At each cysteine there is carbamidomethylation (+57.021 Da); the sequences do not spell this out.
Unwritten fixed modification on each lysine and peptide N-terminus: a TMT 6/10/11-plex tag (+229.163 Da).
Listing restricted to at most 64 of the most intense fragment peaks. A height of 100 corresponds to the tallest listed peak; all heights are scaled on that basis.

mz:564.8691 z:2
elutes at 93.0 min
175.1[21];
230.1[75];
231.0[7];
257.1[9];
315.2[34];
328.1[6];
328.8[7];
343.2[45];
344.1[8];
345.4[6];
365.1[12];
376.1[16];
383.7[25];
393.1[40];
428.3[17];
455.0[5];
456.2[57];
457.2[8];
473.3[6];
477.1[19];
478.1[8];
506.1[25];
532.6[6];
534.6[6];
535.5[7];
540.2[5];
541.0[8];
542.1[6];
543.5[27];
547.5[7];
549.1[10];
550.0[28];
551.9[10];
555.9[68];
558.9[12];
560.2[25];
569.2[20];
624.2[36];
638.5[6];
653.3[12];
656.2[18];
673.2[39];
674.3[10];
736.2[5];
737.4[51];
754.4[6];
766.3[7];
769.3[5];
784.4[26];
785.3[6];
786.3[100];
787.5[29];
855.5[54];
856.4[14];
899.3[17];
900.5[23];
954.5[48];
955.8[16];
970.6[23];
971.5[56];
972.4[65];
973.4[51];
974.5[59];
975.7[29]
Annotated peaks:
175.1: y1
473.3: y4
560.2: y5
673.2: y6
786.3: y7
343.2: b1
456.2: b2
569.2: b3
784.4: b5
855.5: b6
954.5: b7
257.1: y2-NH3
769.3: y7-NH3
766.3: b5-H2O
315.2: a1
428.3: a2
656.2: y6-NH3 or b4
555.9: precursor-H2O²⁺
457.2: b2 isotope
674.3: y6 isotope
785.3: b5 isotope
787.5: y7 isotope
856.4: b6 isotope
Proposed peptide: ILLSQAVR
ID confidence: about even
Alternatives: LLISQAVR, about even
I/L variants: identical fragment masses.
Measured neutral mass: 1127.724 Da

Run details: Species in the dataset: Homo sapiens and Mus musculus. Experimental condition: material: hippocampus; tmt channels: Ubqln2 knockout and wild type littermates mixed; method: TMT10-plex SPS-MS3, Orbitrap Fusion; fraction: 11. Protease: trypsin. Note that fragmentation was by CID. Fragment tolerance: 0.5 m/z.